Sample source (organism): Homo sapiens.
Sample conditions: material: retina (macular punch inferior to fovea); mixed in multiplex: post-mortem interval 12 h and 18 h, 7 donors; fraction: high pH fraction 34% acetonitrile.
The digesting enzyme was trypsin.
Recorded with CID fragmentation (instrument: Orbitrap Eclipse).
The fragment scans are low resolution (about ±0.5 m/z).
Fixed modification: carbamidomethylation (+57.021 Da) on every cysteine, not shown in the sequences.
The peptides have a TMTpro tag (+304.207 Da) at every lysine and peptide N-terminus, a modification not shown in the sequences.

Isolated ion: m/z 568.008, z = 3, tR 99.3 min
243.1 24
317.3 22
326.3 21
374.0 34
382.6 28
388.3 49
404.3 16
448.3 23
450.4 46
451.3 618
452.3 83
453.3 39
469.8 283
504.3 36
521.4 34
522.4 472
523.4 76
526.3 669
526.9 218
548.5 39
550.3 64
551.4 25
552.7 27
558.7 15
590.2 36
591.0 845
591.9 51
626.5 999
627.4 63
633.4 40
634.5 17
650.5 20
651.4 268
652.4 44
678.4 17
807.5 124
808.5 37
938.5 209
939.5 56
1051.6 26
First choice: LFLEMLEAK (confidence 99%)
Mods: only the fixed ones
Formula: C67[13C]14H134N12[15N]4O20S
Share of listed intensity explained: 85%
Observed mass: 1701.002 Da
Stretches of unproven order: L1-L3
Identified fragments:
243.1 24 ?
317.3 22 ?
326.3 21 y3^2
374.0 34 ?
382.6 28 ?
388.3 49 ?
404.3 16 ?
448.3 23 y5^2
450.4 46 ?
451.3 618 y1
452.3 83 y1+i
453.3 39 ?
469.8 283 b5^2
504.3 36 ?
521.4 34 ?
522.4 472 y2
523.4 76 y2+i
526.3 669 b6^2
526.9 218 ?
548.5 39 ?
550.3 64 ?
551.4 25 ?
552.7 27 ?
558.7 15 ?
590.2 36 ?
591.0 845 b7^2
591.9 51 ?
626.5 999 b8^2
627.4 63 ?
633.4 40 y3-H2O
634.5 17 y3-H2O+i
650.5 20 a3
651.4 268 y3
652.4 44 y3+i
678.4 17 b3
807.5 124 b4
808.5 37 b4+i
938.5 209 b5
939.5 56 b5+i
1051.6 26 b6